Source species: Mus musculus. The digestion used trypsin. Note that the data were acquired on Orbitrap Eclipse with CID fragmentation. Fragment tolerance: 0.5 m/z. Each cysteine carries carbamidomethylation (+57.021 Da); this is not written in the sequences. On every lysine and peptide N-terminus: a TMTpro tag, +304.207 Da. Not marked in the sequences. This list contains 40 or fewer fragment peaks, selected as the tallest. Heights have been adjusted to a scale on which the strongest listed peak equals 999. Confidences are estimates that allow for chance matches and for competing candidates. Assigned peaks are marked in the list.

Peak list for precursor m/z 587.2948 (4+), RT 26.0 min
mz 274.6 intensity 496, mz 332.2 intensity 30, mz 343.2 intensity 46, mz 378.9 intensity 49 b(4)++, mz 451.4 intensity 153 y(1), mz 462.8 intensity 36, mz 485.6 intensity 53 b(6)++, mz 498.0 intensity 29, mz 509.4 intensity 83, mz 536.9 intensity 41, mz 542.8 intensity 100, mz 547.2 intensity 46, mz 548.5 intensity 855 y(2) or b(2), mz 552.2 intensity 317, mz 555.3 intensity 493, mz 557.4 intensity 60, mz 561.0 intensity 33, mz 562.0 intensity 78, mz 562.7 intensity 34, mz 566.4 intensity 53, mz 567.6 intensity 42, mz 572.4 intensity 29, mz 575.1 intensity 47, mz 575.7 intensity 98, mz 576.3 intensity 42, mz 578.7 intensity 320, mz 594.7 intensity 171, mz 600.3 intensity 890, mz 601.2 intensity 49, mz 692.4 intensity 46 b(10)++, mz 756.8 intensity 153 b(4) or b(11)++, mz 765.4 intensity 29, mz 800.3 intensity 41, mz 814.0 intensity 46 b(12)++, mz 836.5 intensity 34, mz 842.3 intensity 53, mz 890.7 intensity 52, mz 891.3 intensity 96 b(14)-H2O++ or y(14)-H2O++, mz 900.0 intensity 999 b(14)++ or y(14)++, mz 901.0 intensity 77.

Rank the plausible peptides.
ENHAGRPDDSENGDPK 99%

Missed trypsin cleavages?
None.

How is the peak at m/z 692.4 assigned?
You are looking at b(10)++ at m/z 692.4, which corresponds to the first 10 residues (ENHAGRPDDS), charge 2+.